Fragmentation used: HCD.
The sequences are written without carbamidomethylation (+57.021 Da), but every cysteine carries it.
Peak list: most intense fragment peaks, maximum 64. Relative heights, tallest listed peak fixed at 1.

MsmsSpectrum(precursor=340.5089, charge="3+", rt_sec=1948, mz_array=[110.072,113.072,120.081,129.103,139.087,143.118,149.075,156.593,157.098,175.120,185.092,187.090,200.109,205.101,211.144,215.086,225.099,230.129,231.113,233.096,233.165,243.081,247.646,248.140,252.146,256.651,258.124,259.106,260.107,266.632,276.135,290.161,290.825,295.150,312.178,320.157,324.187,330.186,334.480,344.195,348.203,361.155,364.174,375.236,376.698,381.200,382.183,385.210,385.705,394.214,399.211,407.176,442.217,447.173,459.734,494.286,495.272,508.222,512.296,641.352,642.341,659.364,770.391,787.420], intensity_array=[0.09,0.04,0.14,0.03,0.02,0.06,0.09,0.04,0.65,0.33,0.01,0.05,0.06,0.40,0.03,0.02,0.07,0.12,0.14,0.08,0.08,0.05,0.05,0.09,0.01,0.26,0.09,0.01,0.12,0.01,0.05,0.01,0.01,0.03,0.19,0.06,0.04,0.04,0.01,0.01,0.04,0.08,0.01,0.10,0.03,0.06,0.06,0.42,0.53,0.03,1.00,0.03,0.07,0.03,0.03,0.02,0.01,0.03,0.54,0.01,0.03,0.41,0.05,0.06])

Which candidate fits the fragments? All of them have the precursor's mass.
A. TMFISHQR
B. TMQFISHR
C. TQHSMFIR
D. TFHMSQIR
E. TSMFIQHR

(B)

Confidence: 99%
Peak assignments: 175.120 [y1 +R] | 312.178 [y2 +H] | 156.593 [y2^2+] | 399.211 [y3 +S] | 200.109 [y3^2+] | 512.296 [y4 +I] | 256.651 [y4^2+] | 659.364 [y5 +F] | 330.186 [y5^2+] | 787.420 [y6 +Q] | 394.214 [y6^2+] | 459.734 [y7^2+ +M] | 233.096 [b2 +TM] | 361.155 [b3 +Q] | 508.222 [b4 +F] | 295.150 [y2-17] | 381.200 [y3-18] | 382.183 [y3-17] | 494.286 [y4-18] | 495.272 [y4-17] | 247.646 [y4-18^2+] | 248.140 [y4-17^2+] | 641.352 [y5-18] | 642.341 [y5-17] | 770.391 [y6-17] | 385.210 [y6-18^2+] | 385.705 [y6-17^2+] | 215.086 [b2-18] | 205.101 [a2] | 225.099 [int(SH)] | 260.107 [int(MQ)] | 276.135 [int(QF)] | 407.176 [int(MQF)] | 110.072 [H immonium] | 120.081 [F immonium]